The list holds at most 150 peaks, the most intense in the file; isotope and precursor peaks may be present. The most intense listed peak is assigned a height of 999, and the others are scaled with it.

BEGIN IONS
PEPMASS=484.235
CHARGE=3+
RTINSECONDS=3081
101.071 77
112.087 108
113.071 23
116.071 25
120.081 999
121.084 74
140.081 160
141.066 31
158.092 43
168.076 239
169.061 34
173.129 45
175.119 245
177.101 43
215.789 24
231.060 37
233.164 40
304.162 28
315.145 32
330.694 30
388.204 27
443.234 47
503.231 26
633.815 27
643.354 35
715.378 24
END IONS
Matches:
- QGFLDDDSLRER - 90%
Modifications: none; Formula: C60H95N19O23; Theoretical neutral mass: 1449.6848 Da; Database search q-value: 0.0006; Precursor neutral mass: 1449.683 Da; Order taken from the database: Q1-L4, S8-R10
Annotated peaks: 101.07 [a1], 112.09 [imm. R-NH3], 120.08 [imm. F], 121.08 [imm. F 13C], 158.09 [a2], 168.08 [b2-H2O], 169.06 [b2-NH3], 175.12 [y1], 231.06 [int(DD)], 304.16 [y2], 315.15 [b3-H2O], 330.69 [y5++], 388.20 [y6++], 443.23 [y3-NH3], 503.23 [y8++], 643.35 [y5-NH3]

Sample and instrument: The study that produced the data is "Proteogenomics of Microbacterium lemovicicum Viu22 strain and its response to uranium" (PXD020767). Sample species: Microbacterium sp. LEw-1055. Peptides were produced with trypsin as the protease. Acquired on Q Exactive HF.